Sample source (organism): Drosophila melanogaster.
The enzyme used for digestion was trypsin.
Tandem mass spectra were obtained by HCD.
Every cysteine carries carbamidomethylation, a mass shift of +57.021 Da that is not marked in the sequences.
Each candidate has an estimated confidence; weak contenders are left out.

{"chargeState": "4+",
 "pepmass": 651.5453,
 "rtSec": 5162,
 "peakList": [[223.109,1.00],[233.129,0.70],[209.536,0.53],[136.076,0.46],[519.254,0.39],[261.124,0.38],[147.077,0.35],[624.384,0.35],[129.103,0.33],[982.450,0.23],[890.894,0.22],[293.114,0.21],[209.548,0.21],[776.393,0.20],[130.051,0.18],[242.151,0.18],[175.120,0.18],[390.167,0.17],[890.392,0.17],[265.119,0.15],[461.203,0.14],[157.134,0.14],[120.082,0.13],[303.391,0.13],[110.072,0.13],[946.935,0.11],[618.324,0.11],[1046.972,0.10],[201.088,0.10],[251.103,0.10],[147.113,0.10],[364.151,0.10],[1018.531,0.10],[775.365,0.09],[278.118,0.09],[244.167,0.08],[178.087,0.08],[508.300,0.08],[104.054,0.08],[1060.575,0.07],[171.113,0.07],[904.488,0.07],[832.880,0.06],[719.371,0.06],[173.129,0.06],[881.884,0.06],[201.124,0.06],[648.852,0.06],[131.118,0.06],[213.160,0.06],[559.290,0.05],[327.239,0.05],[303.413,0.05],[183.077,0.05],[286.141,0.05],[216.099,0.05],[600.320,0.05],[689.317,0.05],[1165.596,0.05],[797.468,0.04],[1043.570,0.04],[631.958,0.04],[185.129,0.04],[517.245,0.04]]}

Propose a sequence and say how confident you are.
SYPYEAIDDSCHFNKGTVGATDR (prob. 99%)

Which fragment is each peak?
110.072 → imm. H
120.082 → imm. F
136.076 → imm. Y
175.120 → y1
223.109 → a2
251.103 → b2
364.151 → internal-YEA
390.167 → internal-PYE
461.203 → internal-PYEA
517.245 → y14+++
519.254 → y5
618.324 → y6
689.317 → internal-PYEAID
719.371 → y7
775.365 → y14++
776.393 → y8
832.880 → y15++
881.884 → y16-NH3++
890.392 → y16++
890.894 → y16++ M+1
904.488 → y9
946.935 → y17++
982.450 → y18++
1018.531 → y10
1046.972 → y19++
1165.596 → y11

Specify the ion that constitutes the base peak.
The signal at m/z 223.109 corresponds to a2, namely the first 2 residues (SY), charge 1+, minus CO.

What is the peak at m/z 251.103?
That peak, m/z 251.103, is b2: the first 2 residues (SY), charge 1+.

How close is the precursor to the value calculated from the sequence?
Calculated m/z 651.5421 implies an error of +4.9 ppm.

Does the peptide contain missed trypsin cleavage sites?
1 found, after K15.